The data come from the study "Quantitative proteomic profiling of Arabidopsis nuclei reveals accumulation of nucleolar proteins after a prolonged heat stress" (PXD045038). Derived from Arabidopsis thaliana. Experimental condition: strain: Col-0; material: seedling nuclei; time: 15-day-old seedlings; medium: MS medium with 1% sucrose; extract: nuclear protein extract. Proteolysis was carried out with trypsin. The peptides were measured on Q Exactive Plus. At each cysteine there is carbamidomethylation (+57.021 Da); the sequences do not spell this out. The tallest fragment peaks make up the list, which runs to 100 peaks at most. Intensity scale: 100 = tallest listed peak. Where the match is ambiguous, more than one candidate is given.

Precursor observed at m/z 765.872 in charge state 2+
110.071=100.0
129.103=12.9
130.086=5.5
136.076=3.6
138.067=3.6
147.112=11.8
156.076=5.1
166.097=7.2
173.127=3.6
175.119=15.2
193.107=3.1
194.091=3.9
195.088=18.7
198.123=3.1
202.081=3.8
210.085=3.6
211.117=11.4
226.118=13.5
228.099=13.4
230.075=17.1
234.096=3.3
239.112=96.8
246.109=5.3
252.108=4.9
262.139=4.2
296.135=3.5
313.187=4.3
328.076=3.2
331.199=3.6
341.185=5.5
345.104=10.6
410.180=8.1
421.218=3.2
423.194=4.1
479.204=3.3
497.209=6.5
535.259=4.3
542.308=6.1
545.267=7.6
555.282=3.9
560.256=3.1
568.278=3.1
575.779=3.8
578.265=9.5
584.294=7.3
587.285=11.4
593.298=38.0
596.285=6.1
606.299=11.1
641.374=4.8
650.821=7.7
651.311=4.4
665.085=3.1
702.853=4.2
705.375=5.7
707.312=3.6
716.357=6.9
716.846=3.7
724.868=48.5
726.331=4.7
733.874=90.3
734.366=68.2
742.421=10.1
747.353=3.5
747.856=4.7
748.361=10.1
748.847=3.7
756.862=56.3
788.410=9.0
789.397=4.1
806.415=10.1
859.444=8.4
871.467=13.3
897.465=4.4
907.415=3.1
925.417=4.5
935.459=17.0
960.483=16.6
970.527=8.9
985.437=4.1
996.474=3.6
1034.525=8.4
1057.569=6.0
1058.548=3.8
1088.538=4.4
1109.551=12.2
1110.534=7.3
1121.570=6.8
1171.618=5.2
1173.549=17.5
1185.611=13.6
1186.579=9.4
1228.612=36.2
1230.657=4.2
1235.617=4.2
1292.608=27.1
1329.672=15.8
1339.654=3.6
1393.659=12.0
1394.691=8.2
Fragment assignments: 175.119 y1 +R; 421.218 y3 +VM[Oxidation]; 535.259 y4 +N; 606.299 y5 +A; 705.375 y6 +V; 806.415 y7 +T; 935.459 y8 +E; 1034.525 y9 +V; 1121.570 y10 +S; 1235.617 y11 +N; 1292.608 y12 +G; 1393.659 y13 +T; 239.112 b2 +HT; 296.135 b3 +G; 410.180 b4 +N; 497.209 b5 +S; 596.285 b6 +V; 996.474 b10; 1110.534 b11 +N; 641.374 y6-64; 742.421 y7-64; 788.410 y7-18; 789.397 y7-17; 871.467 y8-64; 970.527 y9-64; 1329.672 y13-64; 479.204 b5-18; 578.265 b6-18; 707.312 b7-18; 907.415 b9-18; 211.117 a2; 568.278 a6; 756.862 precursor-18^2+; 110.071 immonium H
Candidates, best first:
- HTGNSVETVANVM[Oxidation]R (almost certain, 99%)
PTMs: oxidation on M13; Formula: C61H103N21O23S; Intensity explained: 43%; Cleavages seen: 12 of 13; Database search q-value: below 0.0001; Stretches of unproven order: V12-M13
Likely co-fragmented peptide: NDDPQTASRPWDK, charge 2, m/z 765.35; its peaks: 147.112 y1; 230.075 b2; 262.139 y2; 345.104 b3; 545.267 y4; 859.444 y7; 960.483 y8; 985.437 b9; 1088.538 y9